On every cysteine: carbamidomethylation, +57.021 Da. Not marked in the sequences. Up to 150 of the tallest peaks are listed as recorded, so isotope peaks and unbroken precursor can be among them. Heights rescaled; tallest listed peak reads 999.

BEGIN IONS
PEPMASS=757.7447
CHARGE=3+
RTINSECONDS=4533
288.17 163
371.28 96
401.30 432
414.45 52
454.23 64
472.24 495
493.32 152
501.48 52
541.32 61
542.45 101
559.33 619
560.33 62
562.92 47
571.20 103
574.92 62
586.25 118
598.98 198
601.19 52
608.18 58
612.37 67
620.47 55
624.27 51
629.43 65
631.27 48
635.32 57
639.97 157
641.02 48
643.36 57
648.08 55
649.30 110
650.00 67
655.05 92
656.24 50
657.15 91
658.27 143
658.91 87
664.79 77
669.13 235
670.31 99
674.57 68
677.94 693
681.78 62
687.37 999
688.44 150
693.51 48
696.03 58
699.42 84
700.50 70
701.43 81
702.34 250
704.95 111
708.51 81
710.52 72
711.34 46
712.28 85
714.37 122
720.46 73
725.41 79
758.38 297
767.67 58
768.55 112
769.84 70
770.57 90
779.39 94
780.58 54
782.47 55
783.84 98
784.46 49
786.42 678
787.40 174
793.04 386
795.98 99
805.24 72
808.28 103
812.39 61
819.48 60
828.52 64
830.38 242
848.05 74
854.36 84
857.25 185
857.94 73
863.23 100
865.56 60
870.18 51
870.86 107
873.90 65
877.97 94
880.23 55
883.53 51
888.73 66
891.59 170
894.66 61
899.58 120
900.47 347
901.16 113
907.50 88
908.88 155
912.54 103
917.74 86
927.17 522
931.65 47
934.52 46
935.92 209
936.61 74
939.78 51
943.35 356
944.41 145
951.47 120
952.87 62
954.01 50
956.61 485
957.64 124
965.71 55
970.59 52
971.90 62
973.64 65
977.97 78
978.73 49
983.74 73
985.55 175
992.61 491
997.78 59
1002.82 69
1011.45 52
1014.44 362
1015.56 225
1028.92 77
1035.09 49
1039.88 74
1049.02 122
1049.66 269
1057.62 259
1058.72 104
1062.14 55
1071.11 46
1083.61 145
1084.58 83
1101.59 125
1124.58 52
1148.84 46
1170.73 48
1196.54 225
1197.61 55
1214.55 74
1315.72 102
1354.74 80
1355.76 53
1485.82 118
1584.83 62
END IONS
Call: ME(-h2o)AMEKQIASLTGLVQSALLR
How sure: weak, 55%
Close rivals: MEAME(-h2o)KQIASLTGLVQSALLR [very weak, 20%]
Too few site-determining ions to place the modification firmly.
Fragment annotation, taking the likeliest candidate:
288.17  y_2
401.30  y_3
472.24  y_4
559.33  y_5
687.37  y_6
786.42  y_7
899.58  y_8
956.61  y_9
1057.62  y_10
1170.73  y_11
629.43  y_12 2+
714.37  y_20 3+
702.34  b_6
830.38  b_7
943.35  b_8
1014.44  b_9
1101.59  b_10
1214.55  b_11
1315.72  b_12
658.27  b_12 2+
1485.82  b_14
1584.83  b_15
793.04  b_15 2+
857.25  b_16 2+
900.47  b_17 2+
935.92  b_18 2+
992.61  b_19 2+
1049.02  b_20 2+
541.32  y_5-H2O
1196.54  b_11-H2O
598.98  b_11-H2O 2+
649.30  b_12-H2O 2+
677.94  b_13-H2O 2+
783.84  b_15-H2O 2+
891.59  b_17-H2O 2+
927.17  b_18-H2O 2+
560.33  y_5 isotope
688.44  y_6 isotope
787.40  y_7 isotope
944.41  b_8 isotope
957.64  y_9 isotope
1015.56  b_9 isotope
1058.72  y_10 isotope
1197.61  b_11-H2O isotope

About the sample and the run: Species listed for the study: Mus musculus and Rattus norvegicus. Conditions of this sample: material: brain membrane fraction; treatment: affinity purification with anti-NRX1A; method: Orbitrap Elite, CID top10. Digestion enzyme: trypsin. Fragmentation was done with CID. Expect fragment mass errors of up to 0.5 m/z.